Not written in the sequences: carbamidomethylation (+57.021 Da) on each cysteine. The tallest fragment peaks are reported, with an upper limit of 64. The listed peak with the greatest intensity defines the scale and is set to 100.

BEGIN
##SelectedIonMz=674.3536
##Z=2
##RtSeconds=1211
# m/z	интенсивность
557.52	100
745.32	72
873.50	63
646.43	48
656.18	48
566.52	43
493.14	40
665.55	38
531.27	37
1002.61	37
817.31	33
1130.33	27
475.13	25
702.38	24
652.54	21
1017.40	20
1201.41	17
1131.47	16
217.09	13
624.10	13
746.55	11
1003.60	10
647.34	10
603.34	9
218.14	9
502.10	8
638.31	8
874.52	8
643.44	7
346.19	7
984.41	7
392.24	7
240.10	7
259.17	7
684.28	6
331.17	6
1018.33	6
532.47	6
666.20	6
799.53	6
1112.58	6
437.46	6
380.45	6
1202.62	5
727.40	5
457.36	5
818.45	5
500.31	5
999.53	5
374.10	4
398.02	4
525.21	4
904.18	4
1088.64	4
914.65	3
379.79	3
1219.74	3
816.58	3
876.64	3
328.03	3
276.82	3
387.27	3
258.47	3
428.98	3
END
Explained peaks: b2 at 217.09; b3-H2O at 328.03; y3 at 331.17; b3 at 346.19; y8^2 at 437.46; b4 at 475.13; y9^2 at 502.10; y5 at 531.27; y10^2 at 566.52; b5 at 603.34; y11^2 at 624.10; y6 at 646.43; y6+i at 647.34; precursor-H2O^2 at 665.55; b6-H2O at 684.28; b6 at 702.38; y7-H2O at 727.40; y7 at 745.32; b7 at 817.31; b7+i at 818.45; y8 at 873.50; y8+i at 874.52; b8 at 904.18; y9-H2O at 984.41; b9-H2O at 999.53; y9 at 1002.61; y9+i at 1003.60; b9 at 1017.40; b9+i at 1018.33; b10-H2O at 1112.58; b10 at 1130.33; b11 at 1201.41
Likeliest peptide: TDEEKVDSLIAK, 99%
Molecular formula: C57H98N14O23
Calculated monoisotopic mass: 1346.6929 Da
Explained intensity: 63%
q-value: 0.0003
Neutral mass: 1346.693 Da

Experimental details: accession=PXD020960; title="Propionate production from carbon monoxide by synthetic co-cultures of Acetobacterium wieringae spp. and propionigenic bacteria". The study covers Acetobacterium wieringae and Anaerotignum neopropionicum DSM 3847. The digestion used trypsin. Which instrument and fragmentation? LTQ Orbitrap and CID. Fragment m/z values are accurate only to about 0.5.